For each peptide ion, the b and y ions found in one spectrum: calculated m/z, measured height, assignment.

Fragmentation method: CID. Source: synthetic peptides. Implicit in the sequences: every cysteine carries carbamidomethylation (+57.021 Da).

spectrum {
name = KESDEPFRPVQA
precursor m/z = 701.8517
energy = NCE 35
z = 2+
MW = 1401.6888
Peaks
ion at 218.114, 1.7 <y2>
ion at 258.145, 4.7 <b2>
ion at 317.182, 0.3 <y3>
ion at 345.177, 2.1 <b3>
ion at 359.206, 0.4 <y6^2+>
ion at 407.732, 0.6 <y7^2+>
ion at 414.235, 10.4 <y4>
ion at 417.187, 0.1 <b7^2+>
ion at 460.204, 31.7 <b4>
ion at 472.253, 0.3 <y8^2+>
ion at 495.238, 1.0 <b8^2+>
ion at 570.336, 11.5 <y5>
ion at 573.283, 0.9 <y10^2+>
ion at 589.246, 16.3 <b5>
ion at 593.299, 9.1 <b10^2+>
ion at 637.804, 2.3 <y11^2+>
ion at 657.328, 41.3 <b11^2+>
ion at 686.299, 0.9 <b6>
ion at 717.404, 4.6 <y6>
ion at 814.457, 100.0 <y7>
ion at 833.368, 4.6 <b7>
ion at 943.500, 62.4 <y8>
ion at 989.469, 20.6 <b8>
ion at 1058.526, 8.6 <y9>
ion at 1086.521, 0.5 <b9>
ion at 1145.559, 39.0 <y10>
ion at 1185.590, 8.6 <b10>
ion at 1274.601, 28.7 <y11>
ion at 1313.648, 0.1 <b11>
}

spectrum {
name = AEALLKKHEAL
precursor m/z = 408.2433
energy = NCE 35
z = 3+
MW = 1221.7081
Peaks
ion at 132.102, 1.5 <y1>
ion at 201.087, 17.1 <b2>
ion at 203.139, 1.0 <y2>
ion at 235.124, 0.1 <y4^2+>
ion at 272.124, 2.1 <b3>
ion at 299.171, 0.4 <y5^2+>
ion at 313.697, 1.1 <b6^2+>
ion at 332.182, 0.3 <y3>
ion at 363.219, 1.0 <y6^2+>
ion at 377.745, 0.7 <b7^2+>
ion at 385.208, 1.6 <b4>
ion at 419.761, 3.8 <y7^2+>
ion at 446.274, 3.6 <b8^2+>
ion at 469.241, 1.8 <y4>
ion at 476.303, 10.6 <y8^2+>
ion at 498.292, 0.3 <b5>
ion at 510.795, 2.5 <b9^2+>
ion at 511.821, 100.0 <y9^2+>
ion at 546.314, 12.4 <b10^2+>
ion at 576.343, 16.7 <y10^2+>
ion at 597.336, 0.9 <y5>
ion at 626.387, 0.2 <b6>
ion at 725.430, 0.4 <y6>
ion at 754.482, 0.1 <b7>
ion at 838.515, 0.3 <y7>
ion at 891.541, 0.1 <b8>
ion at 951.599, 0.1 <y8>
}

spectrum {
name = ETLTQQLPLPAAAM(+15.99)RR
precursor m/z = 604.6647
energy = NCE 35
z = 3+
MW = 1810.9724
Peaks
ion at 175.119, 0.1 <y1>
ion at 231.098, 0.9 <b2>
ion at 275.150, 0.5 <y4^2+>
ion at 344.182, 1.7 <b3>
ion at 346.187, 0.1 <y6^2+>
ion at 394.713, 2.0 <y7^2+>
ion at 445.229, 2.9 <b4>
ion at 451.255, 0.9 <y8^2+>
ion at 478.255, 0.5 <y3>
ion at 499.782, 38.1 <y9^2+>
ion at 549.293, 1.5 <y4>
ion at 556.324, 64.2 <y10^2+>
ion at 573.288, 3.6 <b5>
ion at 620.330, 100.0 <y5>
ion at 620.353, 100.0 <y11^2+>
ion at 684.382, 70.1 <y12^2+>
ion at 691.367, 0.3 <y6>
ion at 701.346, 1.8 <b6>
ion at 734.906, 40.3 <y13^2+>
ion at 788.420, 0.1 <y7>
ion at 791.448, 15.1 <y14^2+>
ion at 814.430, 1.6 <b7>
ion at 819.438, 0.5 <b15^2+>
ion at 911.483, 0.1 <b8>
ion at 998.556, 0.3 <y9>
ion at 1024.567, 0.3 <b9>
ion at 1111.641, 0.1 <y10>
ion at 1192.657, 0.1 <b11>
}

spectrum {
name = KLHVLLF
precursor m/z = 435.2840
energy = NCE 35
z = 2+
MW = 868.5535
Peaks
ion at 166.086, 29.1 <y1>
ion at 239.660, 0.2 <b4^2+>
ion at 242.186, 2.6 <b2>
ion at 279.170, 29.0 <y2>
ion at 296.202, 9.3 <b5^2+>
ion at 352.745, 100.0 <b6^2+>
ion at 371.237, 0.1 <y6^2+>
ion at 379.245, 11.5 <b3>
ion at 392.254, 3.9 <y3>
ion at 478.314, 14.2 <b4>
ion at 491.323, 5.3 <y4>
ion at 591.398, 45.3 <b5>
ion at 628.382, 6.4 <y5>
ion at 704.482, 60.0 <b6>
ion at 741.466, 1.3 <y6>
}

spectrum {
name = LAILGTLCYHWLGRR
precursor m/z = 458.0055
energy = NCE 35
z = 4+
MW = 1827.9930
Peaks
ion at 130.085, 0.1 <y3^3+>
ion at 175.119, 1.0 <y1>
ion at 185.128, 10.1 <b2>
ion at 194.624, 0.1 <y3^2+>
ion at 251.166, 0.1 <y4^2+>
ion at 298.213, 7.1 <b3>
ion at 329.847, 0.6 <y7^3+>
ion at 344.206, 1.2 <y5^2+>
ion at 383.191, 3.9 <y8^3+>
ion at 388.242, 0.1 <y3>
ion at 411.297, 4.7 <b4>
ion at 420.885, 3.0 <y9^3+>
ion at 473.575, 48.7 <y11^3+>
ion at 494.267, 1.7 <y7^2+>
ion at 501.326, 0.6 <y4>
ion at 511.270, 43.2 <y12^3+>
ion at 548.965, 100.0 <y13^3+>
ion at 569.366, 0.5 <b6>
ion at 571.805, 0.3 <b10^2+>
ion at 572.644, 11.1 <y14^3+>
ion at 574.283, 7.8 <y8^2+>
ion at 630.825, 5.5 <y9^2+>
ion at 681.348, 2.0 <y10^2+>
ion at 682.450, 0.4 <b7>
ion at 687.405, 0.4 <y5>
ion at 709.859, 30.0 <y11^2+>
ion at 721.387, 0.1 <b12^2+>
ion at 766.401, 8.2 <y12^2+>
ion at 824.464, 0.1 <y6>
ion at 858.462, 0.1 <y14^2+>
ion at 1328.682, 0.1 <b11>
}

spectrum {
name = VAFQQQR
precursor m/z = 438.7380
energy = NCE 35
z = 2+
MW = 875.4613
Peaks
ion at 171.113, 12.3 <b2>
ion at 175.119, 4.0 <y1>
ion at 280.151, 0.8 <y4^2+>
ion at 303.178, 8.1 <y2>
ion at 318.181, 5.2 <b3>
ion at 353.685, 100.0 <y5^2+>
ion at 389.204, 11.4 <y6^2+>
ion at 431.236, 17.2 <y3>
ion at 446.240, 1.6 <b4>
ion at 559.295, 20.8 <y4>
ion at 574.298, 3.6 <b5>
ion at 702.357, 3.3 <b6>
ion at 706.363, 45.2 <y5>
ion at 777.400, 7.0 <y6>
}

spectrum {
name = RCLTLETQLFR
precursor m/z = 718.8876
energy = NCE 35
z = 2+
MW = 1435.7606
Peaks
ion at 317.139, 4.8 <b2>
ion at 322.187, 6.6 <y2>
ion at 387.202, 2.9 <b6^2+>
ion at 397.214, 2.3 <y6^2+>
ion at 430.223, 5.8 <b3>
ion at 435.271, 24.7 <y3>
ion at 437.726, 5.2 <b7^2+>
ion at 501.755, 3.4 <b8^2+>
ion at 504.280, 7.1 <y8^2+>
ion at 531.271, 11.0 <b4>
ion at 558.298, 5.8 <b9^2+>
ion at 563.330, 14.4 <y4>
ion at 640.837, 3.7 <y10^2+>
ion at 644.355, 21.1 <b5>
ion at 664.378, 100.0 <y5>
ion at 773.397, 82.7 <b6>
ion at 793.420, 11.8 <y6>
ion at 874.445, 11.8 <b7>
ion at 906.504, 16.5 <y7>
ion at 1002.504, 39.4 <b8>
ion at 1007.552, 21.8 <y8>
ion at 1115.588, 36.5 <b9>
ion at 1120.636, 33.0 <y9>
ion at 1262.656, 36.7 <b10>
ion at 1280.667, 48.4 <y10>
}

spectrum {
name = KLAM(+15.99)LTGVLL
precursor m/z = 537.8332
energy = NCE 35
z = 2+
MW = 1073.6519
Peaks
ion at 242.186, 3.7 <b2>
ion at 245.186, 40.5 <y2>
ion at 313.223, 1.9 <b3>
ion at 337.699, 0.1 <b6^2+>
ion at 344.254, 0.9 <y3>
ion at 366.210, 0.1 <b7^2+>
ion at 401.276, 5.6 <y4>
ion at 415.744, 14.2 <b8^2+>
ion at 460.259, 5.4 <b4>
ion at 472.286, 100.0 <b9^2+>
ion at 502.324, 5.0 <y5>
ion at 573.343, 7.6 <b5>
ion at 615.408, 3.0 <y6>
ion at 674.391, 9.4 <b6>
ion at 731.412, 2.2 <b7>
ion at 762.443, 2.1 <y7>
ion at 830.480, 89.9 <b8>
ion at 833.480, 1.3 <y8>
ion at 943.565, 36.1 <b9>
}